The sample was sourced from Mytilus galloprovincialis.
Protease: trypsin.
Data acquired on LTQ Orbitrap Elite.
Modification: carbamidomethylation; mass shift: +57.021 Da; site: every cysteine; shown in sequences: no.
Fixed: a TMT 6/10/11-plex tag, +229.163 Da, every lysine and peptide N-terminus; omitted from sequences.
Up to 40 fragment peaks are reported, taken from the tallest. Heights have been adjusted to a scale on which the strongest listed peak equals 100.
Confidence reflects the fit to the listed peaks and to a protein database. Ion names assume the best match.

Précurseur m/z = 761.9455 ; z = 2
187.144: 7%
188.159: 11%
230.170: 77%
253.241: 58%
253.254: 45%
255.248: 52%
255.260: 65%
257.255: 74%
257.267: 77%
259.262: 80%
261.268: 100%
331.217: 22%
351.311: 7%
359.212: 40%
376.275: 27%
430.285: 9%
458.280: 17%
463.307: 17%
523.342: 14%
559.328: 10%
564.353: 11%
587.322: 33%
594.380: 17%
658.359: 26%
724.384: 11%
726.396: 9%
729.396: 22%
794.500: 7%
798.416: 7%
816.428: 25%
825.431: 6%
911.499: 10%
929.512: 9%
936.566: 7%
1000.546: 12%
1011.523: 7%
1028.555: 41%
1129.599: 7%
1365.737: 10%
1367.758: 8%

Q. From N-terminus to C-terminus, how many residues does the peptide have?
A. Its length is 10 residues.

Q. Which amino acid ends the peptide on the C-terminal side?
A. K = lysine.

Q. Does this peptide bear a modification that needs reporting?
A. No, there is none to report.

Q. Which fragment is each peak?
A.
mz,ion
230.17,tag ion
359.21,b1
587.32,b3
376.28,y1
658.36,b4
816.43,b6
331.22,a1
729.40,b5
594.38,y3
458.28,b2
523.34,y2
1000.55,b8
559.33,a3
911.50,b7-H2O
430.29,a2
929.51,b7
794.50,y5
936.57,y7
798.42,b6-H2O
1129.60,b9-H2O

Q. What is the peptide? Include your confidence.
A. EVEAASLAFK (prob. 0.99)

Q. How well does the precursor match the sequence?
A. The mass error is -2.9 ppm, as the calculated m/z is 761.9477.

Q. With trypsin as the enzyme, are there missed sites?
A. None.

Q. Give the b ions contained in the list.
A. b1, b2, b3, b4, b5, b6, b7 and b8.

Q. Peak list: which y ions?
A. y1, y2, y3, y5 and y7.